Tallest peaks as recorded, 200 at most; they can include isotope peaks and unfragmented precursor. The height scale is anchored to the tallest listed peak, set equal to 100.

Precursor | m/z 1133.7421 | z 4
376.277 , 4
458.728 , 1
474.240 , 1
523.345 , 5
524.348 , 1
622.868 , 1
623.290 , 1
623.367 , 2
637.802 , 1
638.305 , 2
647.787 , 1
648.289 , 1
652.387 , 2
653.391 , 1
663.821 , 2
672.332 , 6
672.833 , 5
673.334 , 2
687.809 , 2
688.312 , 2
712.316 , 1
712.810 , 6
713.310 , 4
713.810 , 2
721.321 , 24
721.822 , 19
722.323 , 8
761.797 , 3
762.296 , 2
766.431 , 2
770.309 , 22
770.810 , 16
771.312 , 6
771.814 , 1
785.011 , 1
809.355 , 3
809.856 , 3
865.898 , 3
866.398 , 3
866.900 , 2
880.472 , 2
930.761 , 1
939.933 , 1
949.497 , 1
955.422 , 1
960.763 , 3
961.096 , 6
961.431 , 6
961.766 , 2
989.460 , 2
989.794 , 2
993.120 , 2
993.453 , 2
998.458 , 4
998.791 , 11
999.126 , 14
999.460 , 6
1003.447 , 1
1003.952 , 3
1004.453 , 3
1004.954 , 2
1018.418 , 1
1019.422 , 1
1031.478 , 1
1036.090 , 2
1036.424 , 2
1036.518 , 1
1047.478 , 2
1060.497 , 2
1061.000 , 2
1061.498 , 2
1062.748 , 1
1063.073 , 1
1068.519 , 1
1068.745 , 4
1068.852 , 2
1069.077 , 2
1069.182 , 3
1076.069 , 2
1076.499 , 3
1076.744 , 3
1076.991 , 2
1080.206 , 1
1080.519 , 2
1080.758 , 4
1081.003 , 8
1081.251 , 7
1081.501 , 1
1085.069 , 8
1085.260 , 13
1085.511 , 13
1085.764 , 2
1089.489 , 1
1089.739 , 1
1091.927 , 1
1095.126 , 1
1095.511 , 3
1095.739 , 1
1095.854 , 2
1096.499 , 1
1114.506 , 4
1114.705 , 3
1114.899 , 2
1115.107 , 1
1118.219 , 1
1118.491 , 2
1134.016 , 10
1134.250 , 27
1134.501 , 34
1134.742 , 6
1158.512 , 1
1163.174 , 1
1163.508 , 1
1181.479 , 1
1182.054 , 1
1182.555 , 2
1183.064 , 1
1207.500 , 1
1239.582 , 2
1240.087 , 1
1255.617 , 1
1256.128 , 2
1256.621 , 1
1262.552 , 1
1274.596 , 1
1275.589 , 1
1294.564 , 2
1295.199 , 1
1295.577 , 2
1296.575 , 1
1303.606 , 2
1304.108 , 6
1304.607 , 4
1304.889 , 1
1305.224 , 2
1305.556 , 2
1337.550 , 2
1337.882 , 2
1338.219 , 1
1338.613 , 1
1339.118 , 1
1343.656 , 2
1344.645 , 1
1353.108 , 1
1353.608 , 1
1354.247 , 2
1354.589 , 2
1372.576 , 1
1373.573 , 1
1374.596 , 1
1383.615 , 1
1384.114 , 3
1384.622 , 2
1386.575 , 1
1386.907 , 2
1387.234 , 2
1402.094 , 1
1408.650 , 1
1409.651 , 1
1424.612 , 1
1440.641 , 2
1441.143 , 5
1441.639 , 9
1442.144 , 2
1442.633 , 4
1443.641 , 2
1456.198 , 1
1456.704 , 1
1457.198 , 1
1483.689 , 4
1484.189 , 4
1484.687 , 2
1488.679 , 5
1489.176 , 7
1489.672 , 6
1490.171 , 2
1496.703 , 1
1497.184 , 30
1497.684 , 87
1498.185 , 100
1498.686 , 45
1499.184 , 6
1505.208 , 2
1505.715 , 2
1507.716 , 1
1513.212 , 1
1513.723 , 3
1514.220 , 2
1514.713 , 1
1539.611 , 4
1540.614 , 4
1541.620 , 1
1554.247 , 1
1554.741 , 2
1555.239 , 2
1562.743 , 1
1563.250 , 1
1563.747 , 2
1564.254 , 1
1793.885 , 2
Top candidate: (+229.16)-SGQYHNAEEEGGEIFEISRNEC(+57.02)NIPS(+79.97)NNS(+79.97)NNEFK(+229.16), fairly high
PTMs: a TMT 6/10/11-plex tag on the N-terminus, carbamidomethylation on C22, phosphorylation on S26, phosphorylation on S29 and a TMT 6/10/11-plex tag on K34
Error: -1.6 ppm
Share of listed intensity explained: 58%
Bond coverage: 18 of 33
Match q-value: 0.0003
Protein match: Uncharacterized protein (PF3D7_1451200, Q8IKW4)
Taxon: Plasmodium falciparum
Precursor neutral mass: 4530.939 Da
Order not shown by the fragments: S1-N6, A7-E9, G11-E13, F15-E16, S18-R19, N20-E21, P25-N28
Interpreted peaks:
m/z 1498.185: b24++ 13C2
m/z 1497.684: b24++ 13C
m/z 1498.686: b24++ 13C3
m/z 1497.184: b24++
m/z 721.321: y10-H3PO4++
m/z 770.309: y10++
m/z 721.822: y10-H3PO4++ 13C
m/z 770.810: y10++ 13C
m/z 999.126: b24+++ 13C2
m/z 998.791: b24+++ 13C
m/z 1441.639: b23++ 13C2
m/z 722.323: y10-H3PO4++ 13C2
m/z 961.431: b23+++ 13C2
m/z 999.460: b24+++ 13C3
m/z 1304.108: b21++ 13C
m/z 771.312: y10++ 13C2
m/z 961.096: b23+++ 13C
m/z 523.345: y2
m/z 1441.143: b23++ 13C
m/z 1539.611: y10
m/z 998.458: b24+++
m/z 1304.607: b21++ 13C2
m/z 376.277: y1
m/z 1540.614: y10 13C
m/z 1004.453: b16++ 13C
m/z 761.797: y10-NH3++
m/z 809.355: b13++
m/z 866.398: b14++ 13C
m/z 865.898: b14++
m/z 1384.114: b22++ 13C
m/z 960.763: b23+++
m/z 1003.952: b16++
m/z 809.856: b13++ 13C
m/z 1182.555: b19++ 13C
m/z 1061.000: b17++ 13C
m/z 1061.498: b17++ 13C2
m/z 866.900: b14++ 13C2
m/z 762.296: y10-NH3++ 13C
m/z 1442.144: b23++ 13C3
m/z 1303.606: b21++
m/z 652.387: y3
m/z 766.431: y4
m/z 1060.497: b17++
m/z 1384.622: b22++ 13C2
m/z 1440.641: b23++
m/z 880.472: y5
m/z 1047.478: y6
m/z 1004.954: b16++ 13C2
m/z 688.312: b10++ 13C
m/z 961.766: b23+++ 13C3
m/z 687.809: b10++
m/z 1183.064: b19++ 13C2
m/z 1541.620: y10 13C2
m/z 771.814: y10++ 13C3
m/z 949.497: y6-H3PO4
m/z 524.348: y2 13C
m/z 1383.615: b22++
m/z 653.391: y3 13C
m/z 1182.054: b19++
m/z 623.290: b9++
m/z 458.728: b6++

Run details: The sample comes from Plasmodium falciparum 3D7. Experimental condition: strain: 3D7 DiCre PP7-HA:loxP; material: schizonts (saponin-lysed parasite pellet); medium: RPMI 1640 with Albumax II in human erythrocytes; extract: SMOAC phosphopeptide enrichment, basic reversed-phase fractionation; tmt channels: vehicle (DMSO) vs rapamycin-induced PP7 disruption, 5 each; fraction: fraction 4. Proteins were proteolysed with trypsin. The fragmentation method was CID, and the measurements were made on Orbitrap Eclipse.